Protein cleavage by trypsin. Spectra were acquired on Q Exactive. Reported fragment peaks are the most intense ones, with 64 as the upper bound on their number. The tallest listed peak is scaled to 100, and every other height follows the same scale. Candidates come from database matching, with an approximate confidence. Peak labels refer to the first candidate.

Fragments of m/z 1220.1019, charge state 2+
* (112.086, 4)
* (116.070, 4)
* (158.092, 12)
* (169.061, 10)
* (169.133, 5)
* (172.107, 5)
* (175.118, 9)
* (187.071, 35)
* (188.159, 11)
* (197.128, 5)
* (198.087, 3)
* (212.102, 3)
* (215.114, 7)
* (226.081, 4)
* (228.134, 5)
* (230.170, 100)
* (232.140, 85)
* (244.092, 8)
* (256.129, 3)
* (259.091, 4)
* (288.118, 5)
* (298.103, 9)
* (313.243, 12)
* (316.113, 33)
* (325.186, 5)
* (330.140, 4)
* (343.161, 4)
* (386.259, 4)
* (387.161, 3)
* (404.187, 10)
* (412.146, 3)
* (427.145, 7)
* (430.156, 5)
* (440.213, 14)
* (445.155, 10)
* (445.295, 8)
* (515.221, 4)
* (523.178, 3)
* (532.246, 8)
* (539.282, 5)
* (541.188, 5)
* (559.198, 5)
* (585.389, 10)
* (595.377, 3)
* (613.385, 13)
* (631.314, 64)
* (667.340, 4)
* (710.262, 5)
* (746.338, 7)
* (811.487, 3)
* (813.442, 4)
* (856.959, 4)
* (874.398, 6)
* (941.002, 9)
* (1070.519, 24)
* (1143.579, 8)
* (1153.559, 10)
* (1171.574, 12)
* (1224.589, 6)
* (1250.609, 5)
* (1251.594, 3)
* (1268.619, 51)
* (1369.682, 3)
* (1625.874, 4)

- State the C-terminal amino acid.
  Arginine, symbol R.

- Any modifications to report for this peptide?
  Yes, report acetylation on the N-terminus and a TMT 6/10/11-plex tag on K9.

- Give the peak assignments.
  y1 = 175.118; y2 = 232.140; y4 = 404.187; y5 = 532.246; y6 = 631.314; y7 = 746.338; y8 = 874.398; y10 = 1070.519; y13 = 1625.874; y13++ = 813.442; y14++ = 856.959; y16++ = 941.002; b2 = 187.071; b3 = 316.113; b4 = 445.155; b5 = 559.198; b9 = 1171.574; b10 = 1268.619; b11 = 1369.682; y1-NH3 = 158.092; y2-NH3 = 215.114; y3-NH3 = 330.140; y4-NH3 = 387.161; y5-NH3 = 515.221; b2-H2O = 169.061; b3-H2O = 298.103; b4-H2O = 427.145; b5-H2O = 541.188; b7-NH3 = 710.262; b9-H2O = 1153.559; b10-H2O = 1250.609; b10-NH3 = 1251.594; a3 = 288.118; a9 = 1143.579; internal PV-CO = 169.133; internal PV = 197.128; internal NP = 212.102; internal EN-H2O = 226.081; internal VQ = 228.134; internal EN = 244.092; internal PAS = 256.129; internal EE = 259.091; internal PVQ = 325.186; internal VQD = 343.161; internal GEEN = 430.156; internal PVQD = 440.213; internal SK[TMT6plex] = 445.295; internal PVQDV = 539.282; internal PASK[TMT6plex] = 613.385; internal PVQDVQ = 667.340; internal PASK[TMT6plex]PT = 811.487; imm R-NH3 = 112.086; whole tag = 230.170

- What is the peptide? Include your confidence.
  {"[Acetyl]-SGEENPASK[TMT6plex]PTPVQDVQGDGR": "secure"}